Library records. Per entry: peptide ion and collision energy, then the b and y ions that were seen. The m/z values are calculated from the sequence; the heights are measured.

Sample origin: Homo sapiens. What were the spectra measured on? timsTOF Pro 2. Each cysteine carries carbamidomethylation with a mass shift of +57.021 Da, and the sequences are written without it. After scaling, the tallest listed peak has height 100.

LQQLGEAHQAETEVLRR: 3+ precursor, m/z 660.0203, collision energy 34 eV
m/z = 242.150, h = 38.3, ion = b2
m/z = 370.208, h = 20.2, ion = b3
m/z = 451.756, h = 32.7, ion = y7++
m/z = 483.293, h = 64.7, ion = b4
m/z = 487.275, h = 32.7, ion = y8++
m/z = 551.304, h = 28.7, ion = y9++
m/z = 619.834, h = 2.6, ion = y10++
m/z = 655.352, h = 37.4, ion = y11++
m/z = 719.873, h = 46.6, ion = y12++
m/z = 740.394, h = 26.8, ion = b7
m/z = 748.384, h = 100.0, ion = y13++
m/z = 767.878, h = 30.8, ion = b14++
m/z = 773.463, h = 22.6, ion = y6
m/z = 804.926, h = 50.4, ion = y14++
m/z = 868.956, h = 95.3, ion = y15++
m/z = 902.505, h = 30.8, ion = y7
m/z = 932.985, h = 30.6, ion = y16++
m/z = 973.543, h = 32.5, ion = y8
m/z = 1101.601, h = 29.9, ion = y9

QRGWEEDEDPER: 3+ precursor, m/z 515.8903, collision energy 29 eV
m/z = 304.162, h = 24.1, ion = y2
m/z = 401.214, h = 100.0, ion = y3
m/z = 516.241, h = 20.5, ion = y4
m/z = 528.268, h = 20.9, ion = b4
m/z = 621.755, h = 28.2, ion = b10++
m/z = 645.284, h = 26.4, ion = y5
m/z = 657.310, h = 20.9, ion = b5
m/z = 709.303, h = 36.8, ion = y11++
m/z = 760.311, h = 35.9, ion = y6
m/z = 786.353, h = 22.0, ion = b6
m/z = 889.353, h = 22.9, ion = y7
m/z = 901.380, h = 25.2, ion = b7
m/z = 1018.396, h = 15.5, ion = y8

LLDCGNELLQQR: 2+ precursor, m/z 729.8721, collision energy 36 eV
m/z = 227.175, h = 25.2, ion = b2
m/z = 303.178, h = 29.2, ion = y2
m/z = 342.202, h = 25.0, ion = b3
m/z = 431.236, h = 100.0, ion = y3
m/z = 502.233, h = 22.4, ion = b4
m/z = 544.320, h = 22.4, ion = y4
m/z = 657.404, h = 29.0, ion = y5
m/z = 673.297, h = 24.8, ion = b6
m/z = 786.447, h = 30.7, ion = y6
m/z = 802.340, h = 32.7, ion = b7
m/z = 900.490, h = 30.5, ion = y7
m/z = 915.424, h = 17.1, ion = b8
m/z = 957.511, h = 20.8, ion = y8
m/z = 1028.508, h = 27.0, ion = b9
m/z = 1117.542, h = 14.3, ion = y9
m/z = 1156.567, h = 30.7, ion = b10
m/z = 1232.569, h = 16.7, ion = y10

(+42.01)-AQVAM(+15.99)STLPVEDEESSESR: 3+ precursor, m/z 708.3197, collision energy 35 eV
m/z = 242.114, h = 84.9, ion = b2
m/z = 412.219, h = 58.2, ion = b4
m/z = 469.689, h = 89.7, ion = y8++
m/z = 559.254, h = 81.8, ion = b5
m/z = 565.258, h = 74.6, ion = y5
m/z = 632.270, h = 100.0, ion = y11++
m/z = 694.300, h = 42.4, ion = y6
m/z = 938.370, h = 56.3, ion = y8
m/z = 1067.412, h = 55.2, ion = y9
m/z = 1376.618, h = 51.5, ion = y12

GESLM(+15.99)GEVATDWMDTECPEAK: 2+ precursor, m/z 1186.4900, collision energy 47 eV
m/z = 444.245, h = 73.9, ion = y4
m/z = 604.276, h = 100.0, ion = y5
m/z = 733.319, h = 87.4, ion = y6
m/z = 819.355, h = 49.6, ion = b8
m/z = 890.392, h = 77.5, ion = b9
m/z = 991.440, h = 64.8, ion = b10
m/z = 1106.467, h = 72.1, ion = b11
m/z = 1292.546, h = 49.6, ion = b12

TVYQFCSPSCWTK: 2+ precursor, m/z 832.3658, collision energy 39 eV
m/z = 364.187, h = 73.1, ion = b3
m/z = 492.245, h = 92.3, ion = b4
m/z = 594.270, h = 54.5, ion = y4
m/z = 639.314, h = 57.7, ion = b5
m/z = 681.302, h = 28.2, ion = y5
m/z = 778.355, h = 100.0, ion = y6
m/z = 799.344, h = 94.9, ion = b6
m/z = 865.387, h = 74.4, ion = y7
m/z = 983.429, h = 53.9, ion = b8
m/z = 1025.418, h = 51.9, ion = y8
m/z = 1172.486, h = 46.8, ion = y9
m/z = 1300.545, h = 95.5, ion = y10

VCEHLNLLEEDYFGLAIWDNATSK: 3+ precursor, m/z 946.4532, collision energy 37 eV
m/z = 234.145, h = 37.3, ion = y2
m/z = 335.193, h = 44.0, ion = y3
m/z = 406.230, h = 54.6, ion = y4
m/z = 467.735, h = 12.9, ion = y8++
m/z = 503.254, h = 47.9, ion = y9++
m/z = 520.273, h = 28.9, ion = y5
m/z = 554.776, h = 51.8, ion = b9++
m/z = 559.796, h = 38.9, ion = y10++
m/z = 588.306, h = 47.6, ion = y11++
m/z = 619.298, h = 40.1, ion = b10++
m/z = 635.299, h = 44.5, ion = y6
m/z = 639.292, h = 34.7, ion = b5
m/z = 661.841, h = 2.8, ion = y12++
m/z = 676.811, h = 57.1, ion = b11++
m/z = 758.343, h = 22.7, ion = b12++
m/z = 821.379, h = 100.0, ion = y7
m/z = 831.877, h = 48.5, ion = b13++
m/z = 860.388, h = 27.4, ion = b14++
m/z = 866.419, h = 25.2, ion = b7
m/z = 916.930, h = 33.1, ion = b15++
m/z = 934.463, h = 79.8, ion = y8
m/z = 952.448, h = 29.7, ion = b16++
m/z = 979.503, h = 40.1, ion = b8
m/z = 1005.500, h = 56.9, ion = y9
m/z = 1008.990, h = 35.0, ion = b17++
m/z = 1102.030, h = 21.6, ion = b18++
m/z = 1108.546, h = 33.9, ion = b9
m/z = 1118.584, h = 30.5, ion = y10
m/z = 1175.605, h = 33.3, ion = y11
m/z = 1302.607, h = 27.4, ion = b22++
m/z = 1322.674, h = 22.1, ion = y12
m/z = 1352.615, h = 19.3, ion = b11
m/z = 1515.678, h = 31.4, ion = b12
m/z = 1662.747, h = 25.2, ion = b13

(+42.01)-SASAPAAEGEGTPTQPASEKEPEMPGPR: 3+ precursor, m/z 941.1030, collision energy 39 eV
m/z = 288.119, h = 59.4, ion = b3
m/z = 359.156, h = 61.8, ion = b4
m/z = 557.286, h = 47.0, ion = y5
m/z = 598.283, h = 77.0, ion = b7
m/z = 712.846, h = 63.6, ion = y13++
m/z = 727.326, h = 41.9, ion = b8
m/z = 783.382, h = 41.0, ion = y7
m/z = 784.347, h = 70.1, ion = b9
m/z = 827.399, h = 5.5, ion = y15++
m/z = 875.925, h = 94.9, ion = y16++
m/z = 912.424, h = 46.1, ion = y8
m/z = 954.960, h = 47.0, ion = y18++
m/z = 955.442, h = 77.4, ion = b20++
m/z = 1019.964, h = 57.1, ion = b21++
m/z = 1040.519, h = 41.0, ion = y9
m/z = 1047.992, h = 66.4, ion = y20++
m/z = 1071.459, h = 40.1, ion = b12
m/z = 1112.513, h = 51.6, ion = y21++
m/z = 1148.031, h = 48.9, ion = y22++
m/z = 1183.550, h = 100.0, ion = y23++
m/z = 1232.076, h = 66.8, ion = y24++

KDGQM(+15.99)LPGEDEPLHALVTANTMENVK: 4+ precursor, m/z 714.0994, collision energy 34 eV
m/z = 288.626, h = 34.2, ion = b5++
m/z = 360.224, h = 15.1, ion = y3
m/z = 429.209, h = 48.9, ion = b4
m/z = 453.721, h = 53.9, ion = y8++
m/z = 489.267, h = 31.4, ion = y4
m/z = 504.245, h = 45.4, ion = y9++
m/z = 576.245, h = 44.5, ion = b5
m/z = 608.761, h = 44.7, ion = b11++
m/z = 620.307, h = 35.3, ion = y5
m/z = 657.288, h = 19.5, ion = b12++
m/z = 689.329, h = 100.0, ion = b6
m/z = 714.369, h = 22.7, ion = y13++
m/z = 721.355, h = 29.1, ion = y6
m/z = 782.359, h = 37.8, ion = b14++
m/z = 786.381, h = 16.7, ion = b7
m/z = 817.878, h = 37.2, ion = b15++
m/z = 835.398, h = 21.3, ion = y7
m/z = 843.403, h = 19.7, ion = b8
m/z = 874.420, h = 31.6, ion = b16++
m/z = 906.435, h = 34.4, ion = y8
m/z = 923.954, h = 28.0, ion = b17++
m/z = 941.472, h = 35.1, ion = y17++
m/z = 972.445, h = 26.4, ion = b9
m/z = 974.478, h = 15.1, ion = b18++
m/z = 1007.483, h = 12.2, ion = y9
m/z = 1034.504, h = 46.8, ion = y19++
m/z = 1083.031, h = 42.2, ion = y20++
m/z = 1087.472, h = 28.0, ion = b10
m/z = 1427.731, h = 26.8, ion = y13

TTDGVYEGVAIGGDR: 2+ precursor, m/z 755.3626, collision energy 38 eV
m/z = 318.130, h = 100.0, ion = b3
m/z = 347.167, h = 57.9, ion = y3
m/z = 375.151, h = 74.2, ion = b4
m/z = 404.189, h = 48.3, ion = y4
m/z = 474.219, h = 88.2, ion = b5
m/z = 517.273, h = 98.9, ion = y5
m/z = 588.310, h = 70.2, ion = y6
m/z = 637.283, h = 20.2, ion = b6
m/z = 744.400, h = 45.5, ion = y8
m/z = 766.325, h = 58.4, ion = b7
m/z = 873.442, h = 35.4, ion = y9
m/z = 993.452, h = 42.1, ion = b10
m/z = 1036.506, h = 78.7, ion = y10
m/z = 1307.623, h = 46.6, ion = y13

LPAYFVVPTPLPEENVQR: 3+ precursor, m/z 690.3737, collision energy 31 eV
m/z = 436.217, h = 100.0, ion = y7++
m/z = 645.331, h = 52.4, ion = y5
m/z = 691.381, h = 72.6, ion = b6
m/z = 790.450, h = 89.0, ion = b7
m/z = 871.427, h = 72.6, ion = y7
m/z = 887.503, h = 40.8, ion = b8
m/z = 1198.687, h = 34.2, ion = b11

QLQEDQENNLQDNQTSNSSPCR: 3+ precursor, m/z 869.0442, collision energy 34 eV
m/z = 432.202, h = 100.0, ion = y3
m/z = 518.727, h = 47.3, ion = y9++
m/z = 519.234, h = 24.9, ion = y4
m/z = 575.749, h = 53.2, ion = y10++
m/z = 606.266, h = 23.4, ion = y5
m/z = 614.278, h = 35.0, ion = b5
m/z = 633.262, h = 41.9, ion = y11++
m/z = 697.292, h = 53.2, ion = y12++
m/z = 720.309, h = 34.5, ion = y6
m/z = 742.337, h = 40.1, ion = b6
m/z = 753.834, h = 56.4, ion = y13++
m/z = 807.341, h = 43.4, ion = y7
m/z = 871.379, h = 32.3, ion = b7
m/z = 908.389, h = 24.6, ion = y8
m/z = 985.422, h = 15.3, ion = b8
m/z = 996.427, h = 19.5, ion = y17++
m/z = 1036.448, h = 24.1, ion = y9
m/z = 1053.941, h = 28.1, ion = y18++
m/z = 1099.465, h = 27.8, ion = b9
m/z = 1150.491, h = 45.3, ion = y10
m/z = 1212.549, h = 13.5, ion = b10
m/z = 1265.517, h = 33.5, ion = y11
m/z = 1340.608, h = 24.9, ion = b11
m/z = 1393.576, h = 27.3, ion = y12
m/z = 1455.635, h = 16.7, ion = b12